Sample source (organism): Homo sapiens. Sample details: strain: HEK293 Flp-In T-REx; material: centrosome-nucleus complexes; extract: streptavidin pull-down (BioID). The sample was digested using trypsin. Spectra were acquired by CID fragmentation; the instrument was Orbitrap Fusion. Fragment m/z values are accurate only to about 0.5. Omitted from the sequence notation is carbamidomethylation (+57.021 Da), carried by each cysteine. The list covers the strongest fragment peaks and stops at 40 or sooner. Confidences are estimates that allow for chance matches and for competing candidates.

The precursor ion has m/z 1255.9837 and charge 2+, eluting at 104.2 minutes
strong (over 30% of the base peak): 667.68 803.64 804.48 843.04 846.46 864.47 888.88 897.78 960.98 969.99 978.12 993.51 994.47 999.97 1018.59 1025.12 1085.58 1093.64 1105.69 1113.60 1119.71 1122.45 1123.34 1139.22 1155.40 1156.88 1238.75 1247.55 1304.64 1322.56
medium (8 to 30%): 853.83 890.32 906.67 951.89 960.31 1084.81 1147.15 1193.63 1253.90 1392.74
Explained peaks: 846.46 [y7], 993.51 [y8 +F], 1122.45 [y9 +E], 1193.63 [y10 +A], 1322.56 [y11 +E], 994.47 [y8+i], 1123.34 [y9+i]
Matches:
1. ENENGEEEEEEAEFGEEDLFH - 90%
Molecular formula: C104H143N25O48
Calculated mass: 2509.9517 Da
Explained intensity: 25%
Cleavages seen: 5 of 20
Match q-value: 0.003
Protein: Lamin-B2 (LMNB2, Q03252)
Species: Homo sapiens
Precursor neutral mass: 2509.953 Da
Order taken from the database: E1-E10, G15-H21